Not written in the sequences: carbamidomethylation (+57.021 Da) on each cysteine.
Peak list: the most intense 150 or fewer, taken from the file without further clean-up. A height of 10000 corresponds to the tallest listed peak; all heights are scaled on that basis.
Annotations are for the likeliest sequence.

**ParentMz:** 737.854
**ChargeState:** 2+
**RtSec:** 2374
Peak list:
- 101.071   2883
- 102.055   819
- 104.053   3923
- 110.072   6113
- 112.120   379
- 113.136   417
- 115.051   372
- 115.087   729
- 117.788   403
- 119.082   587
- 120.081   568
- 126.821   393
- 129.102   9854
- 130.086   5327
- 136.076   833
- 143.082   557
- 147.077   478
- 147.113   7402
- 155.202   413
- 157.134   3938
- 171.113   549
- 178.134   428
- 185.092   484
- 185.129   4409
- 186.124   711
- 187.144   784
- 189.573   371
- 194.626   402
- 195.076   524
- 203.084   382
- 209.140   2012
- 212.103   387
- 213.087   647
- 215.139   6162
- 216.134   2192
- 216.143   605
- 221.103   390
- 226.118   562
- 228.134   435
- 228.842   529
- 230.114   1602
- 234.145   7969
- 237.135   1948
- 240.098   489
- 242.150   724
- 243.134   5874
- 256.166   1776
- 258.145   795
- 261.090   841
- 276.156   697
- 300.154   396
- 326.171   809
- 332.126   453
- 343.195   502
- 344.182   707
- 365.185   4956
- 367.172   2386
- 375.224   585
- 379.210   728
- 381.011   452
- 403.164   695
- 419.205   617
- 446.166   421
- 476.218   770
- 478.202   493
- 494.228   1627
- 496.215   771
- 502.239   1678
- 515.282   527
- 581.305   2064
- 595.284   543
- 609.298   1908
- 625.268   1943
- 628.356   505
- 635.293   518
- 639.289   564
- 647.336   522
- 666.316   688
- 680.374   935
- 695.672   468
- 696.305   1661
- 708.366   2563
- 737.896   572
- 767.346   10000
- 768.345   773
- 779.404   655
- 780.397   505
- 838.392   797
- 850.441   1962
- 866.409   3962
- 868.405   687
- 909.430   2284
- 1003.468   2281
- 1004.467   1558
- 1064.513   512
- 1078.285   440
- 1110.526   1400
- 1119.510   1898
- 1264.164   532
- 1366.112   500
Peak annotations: 767.35 y7, 129.10 y1-H2O, 234.15 y2, 147.11 y1, 215.14 a2, 110.07 H immonium, 243.13 b2, 130.09 y1-NH3, 365.19 y3, 866.41 y8, 104.05 M immonium, 101.07 Q immonium, 708.37 b6, 367.17 internal-TQH, 1003.47 y9, 216.13 y2-H2O, 581.31 a5, 209.14 internal-HV-CO, 850.44 b8, 237.14 internal-HV, 625.27 y5, 609.30 b5, 502.24 y9^2, 696.31 y6, 494.23 y4, 230.11 internal-TQ, 1004.47 y9+i, 1110.53 b10, 680.37 a6, 261.09 internal-ME, 102.06 E immonium, 326.17 b3-H2O, 768.35 y7+i, 496.22 internal-ETQH, 476.22 y4-H2O, 115.09 internal-AA-CO, 379.21 internal-HVAA, 242.15 internal-VAA, 344.18 b3, 403.16 internal-AAME, 779.40 b7, 216.14 a2+i, 143.08 internal-AA, 171.11 internal-VA, 332.13 internal-AME, 212.10 internal-TQ-H2O, 203.08 internal-AM
Putative peptide: IETQHVAAMEMSK (confidence 99%)
Share of listed intensity explained: 75%
Protein: Hexokinase HKDC1 (Hkdc1, Q91W97)
Protein positions: 334-346
Taxon: Mus musculus
Observed mass: 1473.693 Da

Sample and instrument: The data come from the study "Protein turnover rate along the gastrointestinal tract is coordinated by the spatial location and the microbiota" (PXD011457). Material from Mus musculus was analysed. Epithelial cells were lysed in boiling SDS buffer, digested with LysC by FASP and fractionated by SAX into pH fractions. Mucus samples were prepared by FASP with guanidinium chloride. Analysis was by nanoLC-MS/MS on a Q Exactive. Peptide fragmentation: HCD.